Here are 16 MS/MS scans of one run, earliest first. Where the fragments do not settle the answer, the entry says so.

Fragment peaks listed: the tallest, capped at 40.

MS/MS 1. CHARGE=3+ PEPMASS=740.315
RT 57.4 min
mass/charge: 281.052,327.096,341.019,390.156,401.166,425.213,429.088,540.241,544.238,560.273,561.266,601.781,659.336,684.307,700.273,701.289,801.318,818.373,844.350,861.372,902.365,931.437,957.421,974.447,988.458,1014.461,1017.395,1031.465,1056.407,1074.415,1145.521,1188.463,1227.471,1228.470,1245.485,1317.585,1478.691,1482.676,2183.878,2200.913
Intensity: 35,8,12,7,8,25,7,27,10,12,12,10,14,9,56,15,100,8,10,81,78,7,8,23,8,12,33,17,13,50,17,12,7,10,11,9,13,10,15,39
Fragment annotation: {"974.447": "y(8)", "1031.465": "y(9) +G", "1145.521": "y(10) +N", "801.318": "b(7)", "1074.415": "b(10) +SDA", "1188.463": "b(11) +N", "1245.485": "b(12) +G", "957.421": "y(8)-NH3", "1014.461": "y(9)-NH3", "701.289": "y(13)-NH3++", "1056.407": "b(10)-H2O", "1227.471": "b(12)-H2O", "1228.470": "b(12)-NH3"}
Candidate peptides:
#1 ENELEEGSDANGGDNEREVR: 60%

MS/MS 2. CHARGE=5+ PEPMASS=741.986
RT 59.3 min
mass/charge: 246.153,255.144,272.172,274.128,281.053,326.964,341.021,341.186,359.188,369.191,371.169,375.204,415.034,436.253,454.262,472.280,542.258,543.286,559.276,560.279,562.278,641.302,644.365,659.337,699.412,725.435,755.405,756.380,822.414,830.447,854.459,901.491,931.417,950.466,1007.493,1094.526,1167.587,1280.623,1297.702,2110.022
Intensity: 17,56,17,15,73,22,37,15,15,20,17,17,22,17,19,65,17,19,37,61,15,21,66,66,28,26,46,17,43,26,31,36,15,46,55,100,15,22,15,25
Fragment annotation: {"472.280": "y(4)", "644.365": "y(6) +TA", "830.447": "y(8) +SV", "901.491": "y(9) +A", "1297.702": "y(13)", "2110.022": "y(20)", "359.188": "b(3) +KTE", "559.276": "b(5) +EA", "755.405": "b(7) +PV", "854.459": "b(8) +V", "454.262": "y(4)-H2O", "341.186": "b(3)-H2O", "369.191": "b(7)-H2O++", "1280.623": "b(23)-NH3++"}
Candidate peptides:
#1 KTEEAPVVVEEEKKPEAEEEKPAVEASVTAPVEK: 90%
Calculated mass: 3704.8884 Da | Bond coverage: 10 of 33 | Residues whose order the peaks leave open: K1-E3, E4-A5, P6-V7, V9-K14, P15-K21, P22-E25, S27-V28, T29-A30, P31-K34

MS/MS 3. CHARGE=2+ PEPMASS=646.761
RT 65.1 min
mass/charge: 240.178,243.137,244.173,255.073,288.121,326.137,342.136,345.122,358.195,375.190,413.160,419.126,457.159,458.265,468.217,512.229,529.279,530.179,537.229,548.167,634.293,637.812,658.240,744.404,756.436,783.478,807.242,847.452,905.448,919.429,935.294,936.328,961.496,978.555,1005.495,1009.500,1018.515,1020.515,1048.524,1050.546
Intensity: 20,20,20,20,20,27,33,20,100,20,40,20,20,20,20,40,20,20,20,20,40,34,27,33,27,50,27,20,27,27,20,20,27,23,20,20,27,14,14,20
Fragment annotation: {"358.195": "y(3) +PEL", "419.126": "b(3) +EEC[+57.0215]", "548.167": "b(4) +E", "243.137": "y(2)-H2O"}
Candidate peptides:
#1 EEC[+57.0215]EQMQPEL: 90%
Calculated mass: 1291.5061 Da | Bond coverage: 3 of 9 | Organism: Arabidopsis thaliana | Residues whose order the peaks leave open: E1-C3, Q5-Q7, P8-L10

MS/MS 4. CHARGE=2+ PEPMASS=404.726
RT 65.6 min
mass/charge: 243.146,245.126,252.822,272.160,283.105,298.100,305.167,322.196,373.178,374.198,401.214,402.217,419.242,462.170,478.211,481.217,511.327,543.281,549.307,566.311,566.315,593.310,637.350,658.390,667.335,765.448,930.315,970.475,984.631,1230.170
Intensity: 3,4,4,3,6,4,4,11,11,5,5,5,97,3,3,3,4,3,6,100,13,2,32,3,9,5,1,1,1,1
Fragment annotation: {"419.242": "y(3) +FPR", "566.311": "y(4) +F", "243.146": "b(3) +KGG", "402.217": "y(3)-NH3", "245.126": "int(FP)"}
Candidate peptides:
#1 KGGFFPR: 25%

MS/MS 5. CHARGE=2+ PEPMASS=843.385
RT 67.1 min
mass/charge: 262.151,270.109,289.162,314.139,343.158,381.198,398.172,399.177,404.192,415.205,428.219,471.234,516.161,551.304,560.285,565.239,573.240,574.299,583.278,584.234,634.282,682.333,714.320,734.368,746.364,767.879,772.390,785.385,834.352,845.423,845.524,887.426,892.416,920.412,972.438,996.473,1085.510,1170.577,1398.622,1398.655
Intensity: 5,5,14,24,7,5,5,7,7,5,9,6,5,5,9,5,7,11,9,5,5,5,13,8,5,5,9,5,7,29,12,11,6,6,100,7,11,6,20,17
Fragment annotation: {"289.162": "y(2) +NR", "404.192": "y(3) +D", "574.299": "y(5) +VA", "972.438": "y(9)", "1085.510": "y(10) +L", "1398.655": "y(13) +PTD", "714.320": "b(7)", "270.109": "b(3)-H2O"}
Candidate peptides:
#1 [+42.0106]-GSTPTDLPGEDVADNR: 90%
Calculated mass: 1684.7540 Da | Bond coverage: 6 of 15 | Organism: Arabidopsis thaliana | Residues whose order the peaks leave open: G1-T3, P4-D6, P8-D11, V12-A13, N15-R16

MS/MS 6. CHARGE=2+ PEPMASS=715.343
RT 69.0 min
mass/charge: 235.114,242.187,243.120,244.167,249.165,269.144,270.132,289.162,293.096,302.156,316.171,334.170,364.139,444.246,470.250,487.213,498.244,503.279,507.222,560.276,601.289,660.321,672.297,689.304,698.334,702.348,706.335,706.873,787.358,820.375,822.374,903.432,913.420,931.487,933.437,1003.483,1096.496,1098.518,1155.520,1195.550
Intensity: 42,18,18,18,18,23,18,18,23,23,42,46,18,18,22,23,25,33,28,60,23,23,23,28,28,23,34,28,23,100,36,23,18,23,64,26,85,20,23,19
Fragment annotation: {"507.222": "y(4)", "820.375": "y(7) +NQA", "933.437": "y(8) +L", "1096.496": "y(9) +Y", "1195.550": "y(10) +V", "334.170": "b(3) +FSV", "689.304": "y(6)-NH3", "316.171": "b(3)-H2O", "706.335": "precursor-H2O++"}
Candidate peptides:
#1 FSVYLNQAC[+57.0215]EAK: 90%
Calculated mass: 1428.6708 Da | Bond coverage: 5 of 11 | Residues whose order the peaks leave open: F1-S2, N6-A8, C9-K12

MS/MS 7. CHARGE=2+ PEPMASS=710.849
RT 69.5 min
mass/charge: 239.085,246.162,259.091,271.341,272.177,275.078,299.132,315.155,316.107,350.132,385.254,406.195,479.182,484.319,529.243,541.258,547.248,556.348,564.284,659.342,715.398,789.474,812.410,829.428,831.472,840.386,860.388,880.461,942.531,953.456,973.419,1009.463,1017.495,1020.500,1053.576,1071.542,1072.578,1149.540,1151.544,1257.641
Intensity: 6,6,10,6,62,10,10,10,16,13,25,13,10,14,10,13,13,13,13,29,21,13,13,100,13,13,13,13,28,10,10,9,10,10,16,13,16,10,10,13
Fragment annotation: {"272.177": "y(2) +PR", "385.254": "y(3) +I", "484.319": "y(4) +V", "715.398": "y(6) +C[+57.0215]A", "829.428": "y(7) +N", "942.531": "y(8) +I", "1071.542": "y(9) +E", "1257.641": "y(11) +GE", "350.132": "b(3) +YGE", "479.182": "b(4) +E", "1149.540": "b(10)", "812.410": "y(7)-NH3", "1053.576": "y(9)-H2O"}
Candidate peptides:
#1 YGEEINC[+57.0215]AVIPR: 99%
Calculated mass: 1419.6816 Da | Bond coverage: 8 of 11 | Residues whose order the peaks leave open: G2-E3, C7-A8, P11-R12

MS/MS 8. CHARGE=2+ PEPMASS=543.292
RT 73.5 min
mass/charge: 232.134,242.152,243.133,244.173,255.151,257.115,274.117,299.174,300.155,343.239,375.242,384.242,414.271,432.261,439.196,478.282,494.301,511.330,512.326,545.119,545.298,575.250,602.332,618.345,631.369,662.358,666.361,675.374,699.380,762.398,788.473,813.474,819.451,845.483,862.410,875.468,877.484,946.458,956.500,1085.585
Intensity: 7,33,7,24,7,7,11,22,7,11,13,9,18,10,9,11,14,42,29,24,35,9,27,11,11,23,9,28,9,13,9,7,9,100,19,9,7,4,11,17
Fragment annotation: {"545.298": "y(5)", "602.332": "y(6) +G", "699.380": "y(7) +P", "274.117": "b(2) +IC[+57.0215]"}
Candidate peptides:
#1 IC[+57.0215]LPGGDVVR: 90%
Calculated mass: 1084.5699 Da | Bond coverage: 4 of 9 | Residues whose order the peaks leave open: I1-C2, G6-R10

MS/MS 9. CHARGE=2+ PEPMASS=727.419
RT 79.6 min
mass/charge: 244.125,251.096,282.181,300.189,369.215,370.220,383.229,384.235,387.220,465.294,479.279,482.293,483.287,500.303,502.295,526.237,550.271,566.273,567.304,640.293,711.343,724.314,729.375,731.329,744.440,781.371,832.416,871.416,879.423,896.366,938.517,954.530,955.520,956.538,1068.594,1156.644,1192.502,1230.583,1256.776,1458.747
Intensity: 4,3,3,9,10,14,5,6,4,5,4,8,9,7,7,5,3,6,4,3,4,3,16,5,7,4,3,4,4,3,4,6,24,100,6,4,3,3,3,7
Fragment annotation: {"282.181": "b(3) +IAP", "383.229": "b(4) +T", "482.293": "b(5) +V", "956.538": "b(9)", "954.530": "y(8)-H2O", "955.520": "y(8)-NH3", "369.215": "int(APTV)"}
Candidate peptides:
#1 IAPTVAFKQSVHR: 35%
#2 TVVSIPNGPSALAVK at M+1: 10%

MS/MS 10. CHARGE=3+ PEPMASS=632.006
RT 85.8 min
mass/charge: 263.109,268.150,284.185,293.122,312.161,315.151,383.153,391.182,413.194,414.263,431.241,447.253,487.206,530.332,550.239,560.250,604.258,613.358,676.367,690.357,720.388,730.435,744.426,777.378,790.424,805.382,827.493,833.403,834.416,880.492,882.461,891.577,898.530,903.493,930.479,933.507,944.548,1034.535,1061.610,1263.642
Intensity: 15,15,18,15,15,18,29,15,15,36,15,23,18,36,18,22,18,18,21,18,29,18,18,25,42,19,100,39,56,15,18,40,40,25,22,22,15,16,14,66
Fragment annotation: {"530.332": "y(6)", "730.435": "y(8) +SL", "827.493": "y(9) +P", "898.530": "y(10) +A", "1061.610": "y(11) +Y", "447.253": "b(4)", "833.403": "b(9)", "903.493": "y(19)-NH3++"}
Candidate peptides:
#1 AVLYGSGNAYAPSLGLAAAK: 90%
Calculated mass: 1892.9996 Da | Bond coverage: 6 of 19 | Residues whose order the peaks leave open: A1-Y4, G5-A9, S13-L14, G15-K20

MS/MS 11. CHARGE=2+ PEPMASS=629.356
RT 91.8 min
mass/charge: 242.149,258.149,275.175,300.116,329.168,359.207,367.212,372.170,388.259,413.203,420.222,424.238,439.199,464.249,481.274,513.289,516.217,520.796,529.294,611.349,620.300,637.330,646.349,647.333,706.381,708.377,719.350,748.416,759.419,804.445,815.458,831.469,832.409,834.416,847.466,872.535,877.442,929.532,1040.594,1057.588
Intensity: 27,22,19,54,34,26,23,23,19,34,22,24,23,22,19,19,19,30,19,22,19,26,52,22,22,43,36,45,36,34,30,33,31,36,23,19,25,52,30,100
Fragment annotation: {"275.175": "y(2) +QK", "388.259": "y(3) +L", "646.349": "y(5) +EE", "759.419": "y(6) +I", "929.532": "y(8) +GL", "1057.588": "y(9) +Q", "529.294": "y(9)++", "258.149": "y(2)-NH3", "481.274": "b(5)-H2O"}
Candidate peptides:
#1 TVQGLIEELQK: 99%
Calculated mass: 1256.6976 Da | Bond coverage: 6 of 10 | Residues whose order the peaks leave open: T1-V2, G4-L5, Q10-K11

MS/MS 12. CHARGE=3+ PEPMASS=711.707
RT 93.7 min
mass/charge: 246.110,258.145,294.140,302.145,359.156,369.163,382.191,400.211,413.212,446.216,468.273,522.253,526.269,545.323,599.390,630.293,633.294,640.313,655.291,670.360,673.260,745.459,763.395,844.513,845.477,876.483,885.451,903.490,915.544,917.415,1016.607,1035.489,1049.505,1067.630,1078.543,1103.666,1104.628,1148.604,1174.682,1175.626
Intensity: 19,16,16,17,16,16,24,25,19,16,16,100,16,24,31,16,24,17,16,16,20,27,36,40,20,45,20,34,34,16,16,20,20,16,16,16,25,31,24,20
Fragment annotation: {"522.253": "y(4)", "763.395": "y(6) +LQ", "876.483": "y(7) +L", "400.211": "b(4)", "633.294": "y(5)-NH3"}
Candidate peptides:
#1 SIAQISTPDGSSLLLQPYDK: 60%

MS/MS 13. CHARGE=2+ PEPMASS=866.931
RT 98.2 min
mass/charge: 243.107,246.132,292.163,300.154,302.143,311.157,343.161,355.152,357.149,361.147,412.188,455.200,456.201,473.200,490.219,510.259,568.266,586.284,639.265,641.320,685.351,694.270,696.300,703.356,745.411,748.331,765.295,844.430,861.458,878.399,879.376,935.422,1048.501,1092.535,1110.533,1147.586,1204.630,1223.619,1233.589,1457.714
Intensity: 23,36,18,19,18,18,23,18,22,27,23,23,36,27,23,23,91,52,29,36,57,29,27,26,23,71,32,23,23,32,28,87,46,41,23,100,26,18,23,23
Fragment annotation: {"1048.501": "y(10)", "1147.586": "y(11) +V", "586.284": "b(6)", "685.351": "b(7) +V", "1457.714": "b(15)", "568.266": "b(6)-H2O", "243.107": "int(GAN)"}
Candidate peptides:
#1 GSQVVDVESAGANRSTR: 60%

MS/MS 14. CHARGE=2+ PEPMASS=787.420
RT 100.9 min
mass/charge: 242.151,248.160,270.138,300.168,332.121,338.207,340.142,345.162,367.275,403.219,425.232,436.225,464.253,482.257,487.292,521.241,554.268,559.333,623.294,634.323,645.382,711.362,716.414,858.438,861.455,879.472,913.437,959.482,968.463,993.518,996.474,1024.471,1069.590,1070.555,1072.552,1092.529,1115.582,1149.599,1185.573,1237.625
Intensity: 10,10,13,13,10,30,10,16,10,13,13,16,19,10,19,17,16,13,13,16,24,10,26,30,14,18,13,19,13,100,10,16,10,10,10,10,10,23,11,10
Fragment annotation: {"487.292": "y(5)", "716.414": "y(8) +ASA", "879.472": "y(9) +Y", "993.518": "y(10) +N", "1149.599": "y(12) +GV", "338.207": "b(3) +[-17.0265]-QIL", "425.232": "b(4) +S", "482.257": "b(5) +G", "858.438": "b(8) +VNY", "861.455": "y(9)-H2O", "464.253": "b(5)-H2O", "242.151": "int(AGI)"}
Candidate peptides:
#1 [-17.0265]-QILSGVNYASAAAGIR: 90%
Calculated mass: 1572.8260 Da | Bond coverage: 7 of 15 | Residues whose order the peaks leave open: Q1-L3, A9-A11, A12-R16

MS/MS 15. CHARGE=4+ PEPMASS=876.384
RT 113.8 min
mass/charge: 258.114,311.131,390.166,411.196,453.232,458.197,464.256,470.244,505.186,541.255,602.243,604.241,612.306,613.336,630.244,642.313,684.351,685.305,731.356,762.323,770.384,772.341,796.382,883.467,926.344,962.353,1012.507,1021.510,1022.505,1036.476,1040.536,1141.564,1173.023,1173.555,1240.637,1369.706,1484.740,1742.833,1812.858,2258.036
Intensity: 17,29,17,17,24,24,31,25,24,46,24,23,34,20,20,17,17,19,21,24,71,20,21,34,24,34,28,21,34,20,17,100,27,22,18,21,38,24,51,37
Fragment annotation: {"470.244": "y(4)", "770.384": "y(8)", "883.467": "y(9) +L", "1012.507": "y(10) +E", "1141.564": "y(11) +E", "1240.637": "y(12) +V", "1812.858": "y(17)", "1036.476": "y(19)++ +C[+57.0215]V", "2258.036": "y(21) +GE", "1173.023": "y(22)++ +S", "458.197": "b(4)", "962.353": "b(9)", "612.306": "y(12)-NH3++", "311.131": "b(3)-H2O"}
Candidate peptides:
#1 EAQETC[+57.0215]AGDPVSGEC[+57.0215]VAAWDEVEELSAAASHAR: 90%
Calculated mass: 3501.5049 Da | Bond coverage: 12 of 32 | Residues whose order the peaks leave open: E1-E4, T5-D9, P10-V11, G13-E14, C15-V16, A17-E21, S26-A29, S30-R33

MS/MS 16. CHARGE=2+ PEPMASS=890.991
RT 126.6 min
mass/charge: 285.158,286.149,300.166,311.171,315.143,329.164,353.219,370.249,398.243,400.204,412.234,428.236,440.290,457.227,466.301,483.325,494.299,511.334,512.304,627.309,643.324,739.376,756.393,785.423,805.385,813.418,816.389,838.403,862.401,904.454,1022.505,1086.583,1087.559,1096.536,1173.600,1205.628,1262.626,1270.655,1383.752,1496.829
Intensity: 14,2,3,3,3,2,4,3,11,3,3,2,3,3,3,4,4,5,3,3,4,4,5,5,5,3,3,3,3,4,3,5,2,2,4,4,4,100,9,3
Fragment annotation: {"785.423": "y(6)", "1086.583": "y(9) +PGF", "1173.600": "y(10) +S", "1270.655": "y(11) +P", "1383.752": "y(12) +L", "1496.829": "y(13) +L", "285.158": "b(3) +ANV", "398.243": "b(4) +L", "370.249": "y(3)-NH3", "627.309": "y(11)-NH3++", "494.299": "b(5)-NH3", "440.290": "int(NVLL)"}
Candidate peptides:
#1 ANVLLPSPGFPWDLVR: 90%
Calculated mass: 1779.9672 Da | Bond coverage: 6 of 15 | Residues whose order the peaks leave open: A1-V3, P8-F10, P11-R16

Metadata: The sample material stems from Arabidopsis thaliana. Leaf proteins were tag-switch labelled and persulfidated proteins enriched on streptavidin beads, TCA/acetone precipitated and trypsin digested. Analysis by nano-LC-MS/MS on a TripleTOF 5600, with DDA for the spectral library and SWATH-DIA for quantitation. The protease used was trypsin. Note that the instrument was TripleTOF 5600.